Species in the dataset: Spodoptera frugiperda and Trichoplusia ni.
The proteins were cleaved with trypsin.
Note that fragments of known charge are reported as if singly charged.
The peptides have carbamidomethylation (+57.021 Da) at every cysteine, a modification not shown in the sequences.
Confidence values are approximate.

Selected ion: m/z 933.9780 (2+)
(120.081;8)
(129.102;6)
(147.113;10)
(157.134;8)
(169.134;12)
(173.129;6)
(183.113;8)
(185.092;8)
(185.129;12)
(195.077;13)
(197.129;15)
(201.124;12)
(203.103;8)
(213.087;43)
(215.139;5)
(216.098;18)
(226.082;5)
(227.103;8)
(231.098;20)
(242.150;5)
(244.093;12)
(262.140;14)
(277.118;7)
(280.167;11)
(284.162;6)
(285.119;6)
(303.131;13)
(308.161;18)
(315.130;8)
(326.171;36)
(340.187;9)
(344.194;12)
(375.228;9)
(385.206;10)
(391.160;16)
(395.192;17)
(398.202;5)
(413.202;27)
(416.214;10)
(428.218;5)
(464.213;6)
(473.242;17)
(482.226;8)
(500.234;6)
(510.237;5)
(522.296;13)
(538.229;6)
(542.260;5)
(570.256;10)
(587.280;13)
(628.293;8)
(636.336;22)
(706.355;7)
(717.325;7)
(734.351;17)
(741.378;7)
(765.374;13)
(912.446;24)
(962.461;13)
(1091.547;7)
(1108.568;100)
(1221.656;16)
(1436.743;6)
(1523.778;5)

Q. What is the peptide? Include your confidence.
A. {"ETLSSQLPVFENFLDK": 0.99}

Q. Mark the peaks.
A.
120.081  F immonium
129.102  y1-18
147.113  y1
169.134  PV-28 internal
173.129  LS-28 internal
183.113  LS-18 internal
197.129  PV internal
201.124  LS internal
203.103  a2
213.087  b2-18
215.139  TL internal
216.098  SQ internal
226.082  EN-18 internal
231.098  b2
242.150  QL internal
244.093  EN internal
262.140  y2
277.118  FE internal
285.119  SSQ-18 internal
303.131  SSQ internal
326.171  b3-18
375.228  y3
391.160  FEN internal
413.202  b4-18
416.214  LSSQ internal
473.242  PVFE internal
500.234  b5-18
522.296  y4
538.229  FENF internal
587.280  PVFEN internal
628.293  b6-18
636.336  y5
734.351  PVFENF internal
741.378  b7-18
765.374  y6
912.446  y7
1091.547  y9-17
1108.568  y9
1221.656  y10
1436.743  y12
1523.778  y13

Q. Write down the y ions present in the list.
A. y1, y2, y3, y4, y5, y6, y7, y9, y10, y12 and y13.